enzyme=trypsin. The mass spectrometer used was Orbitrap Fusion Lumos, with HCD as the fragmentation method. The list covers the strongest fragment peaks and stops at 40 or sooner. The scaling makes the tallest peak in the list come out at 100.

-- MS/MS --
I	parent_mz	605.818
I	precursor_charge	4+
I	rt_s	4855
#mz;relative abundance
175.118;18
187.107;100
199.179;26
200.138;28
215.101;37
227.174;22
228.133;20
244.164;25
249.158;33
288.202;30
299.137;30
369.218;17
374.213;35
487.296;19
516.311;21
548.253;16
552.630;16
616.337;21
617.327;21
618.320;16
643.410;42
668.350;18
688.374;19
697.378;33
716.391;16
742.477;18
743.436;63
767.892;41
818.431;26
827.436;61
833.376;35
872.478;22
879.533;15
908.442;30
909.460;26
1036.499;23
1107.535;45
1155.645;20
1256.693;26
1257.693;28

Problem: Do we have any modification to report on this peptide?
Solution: None.

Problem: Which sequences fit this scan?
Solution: {"DVLLYYPYHTFEHVLELLR": "very strong, 99%"}

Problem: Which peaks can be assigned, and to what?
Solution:
175.118,y1+ +R
288.202,y2+ +L
643.410,y5+ +LEL
742.477,y6+ +V
879.533,y7+ +H
1155.645,y9+ +FE
1256.693,y10+ +T
697.378,y11++ +H
827.436,y13++ +PY
215.101,b2+ +DV
688.374,y11-H2O++
818.431,y13-H2O++
187.107,a2+
1257.693,y10+ isotope

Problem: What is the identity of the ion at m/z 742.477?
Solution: m/z 742.477, ion y6+, the last 6 residues (VLELLR), charge 1+.

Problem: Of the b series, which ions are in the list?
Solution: b2.

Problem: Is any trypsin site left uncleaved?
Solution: None.

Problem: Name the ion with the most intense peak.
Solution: You are looking at a2+ at m/z 187.107, which corresponds to the first 2 residues (DV), charge 1+, minus CO.